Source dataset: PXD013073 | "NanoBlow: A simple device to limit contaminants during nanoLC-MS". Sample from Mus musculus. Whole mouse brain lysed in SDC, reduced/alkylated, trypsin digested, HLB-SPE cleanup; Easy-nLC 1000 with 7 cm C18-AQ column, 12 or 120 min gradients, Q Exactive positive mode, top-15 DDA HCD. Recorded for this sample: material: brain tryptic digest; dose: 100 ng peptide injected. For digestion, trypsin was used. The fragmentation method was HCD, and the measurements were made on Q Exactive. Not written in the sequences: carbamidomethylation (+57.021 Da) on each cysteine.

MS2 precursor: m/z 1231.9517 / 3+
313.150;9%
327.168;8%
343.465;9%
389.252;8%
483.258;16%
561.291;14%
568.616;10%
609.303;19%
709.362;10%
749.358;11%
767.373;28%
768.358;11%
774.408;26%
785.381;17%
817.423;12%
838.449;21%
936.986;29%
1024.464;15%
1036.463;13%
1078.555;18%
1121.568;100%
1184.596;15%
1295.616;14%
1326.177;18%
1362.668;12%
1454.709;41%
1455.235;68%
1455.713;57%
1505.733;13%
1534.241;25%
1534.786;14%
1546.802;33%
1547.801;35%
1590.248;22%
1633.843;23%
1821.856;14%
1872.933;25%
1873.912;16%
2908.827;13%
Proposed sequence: GSPGSIQGTPCPGTQLGPQPAASPSQLPADQSPHTLR selected as M+1
Reliability: very low, 35%
Also possible: GSPGSIQGTPCPGTQLGPQ(+0.98)PAASPSQLPADQSPHTLR (very low, 20%); anything else (low, 45%)
Peak identities, assuming the first:
313.15: int. PSQ
327.17: int. PAAS
389.25: y3
483.26: int. PGSIQ
561.29: y10(2+)
609.30: b7-18
767.37: b9-18
768.36: b9-17
785.38: b9
817.42: y15(2+)
838.45: y7
936.99: y18(2+)
1024.46: b11-18
1121.57: y10
1326.18: y26(2+)
1454.71: y28(2+)
1546.80: y14
1547.80: y14 13C
1633.84: y15
1872.93: y18